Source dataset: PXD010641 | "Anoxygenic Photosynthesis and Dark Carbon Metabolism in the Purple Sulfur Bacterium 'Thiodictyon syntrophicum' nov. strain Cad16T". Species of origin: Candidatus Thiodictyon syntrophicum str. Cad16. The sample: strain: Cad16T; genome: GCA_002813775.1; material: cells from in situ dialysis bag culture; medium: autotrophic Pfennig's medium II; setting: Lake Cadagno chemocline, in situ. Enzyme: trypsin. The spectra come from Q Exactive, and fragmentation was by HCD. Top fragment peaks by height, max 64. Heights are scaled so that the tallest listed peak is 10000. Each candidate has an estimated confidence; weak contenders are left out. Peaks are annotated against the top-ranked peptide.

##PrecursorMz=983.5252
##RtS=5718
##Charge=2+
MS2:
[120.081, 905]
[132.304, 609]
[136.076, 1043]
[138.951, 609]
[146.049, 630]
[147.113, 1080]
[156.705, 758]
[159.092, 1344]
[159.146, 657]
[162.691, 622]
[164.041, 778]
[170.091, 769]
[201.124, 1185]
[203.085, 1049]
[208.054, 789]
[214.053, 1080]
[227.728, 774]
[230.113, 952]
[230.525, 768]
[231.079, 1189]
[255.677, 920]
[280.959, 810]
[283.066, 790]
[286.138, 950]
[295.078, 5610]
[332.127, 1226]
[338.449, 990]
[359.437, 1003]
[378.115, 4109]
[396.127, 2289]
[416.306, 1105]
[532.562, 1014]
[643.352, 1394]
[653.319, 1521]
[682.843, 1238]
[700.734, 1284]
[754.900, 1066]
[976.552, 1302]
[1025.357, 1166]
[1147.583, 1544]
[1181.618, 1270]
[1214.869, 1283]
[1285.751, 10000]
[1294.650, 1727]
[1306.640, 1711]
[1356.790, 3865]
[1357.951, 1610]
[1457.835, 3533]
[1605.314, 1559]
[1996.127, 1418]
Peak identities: 147.11 = y1+ | 976.55 = y9+ | 1285.75 = y12+ | 1356.79 = y13+ | 1457.84 = y14+ | 295.08 = b2+ | 396.13 = b3+ | 201.12 = y2-NH3+ | 231.08 = b2-CH4SO+ | 332.13 = b3-CH4SO+ | 378.12 = b3-H2O+ | 120.08 = imm. F
First choice: M[Oxidation]M[Oxidation]TLTAPLVFADLLAQAK
Confidence in the match: fairly confident
Competing matches: none
Elemental formula: C88H148N20O26S2 | Theoretical neutral mass: 1965.0315 Da | Precursor error: +2.2 ppm | Precursor neutral mass: 1965.036 Da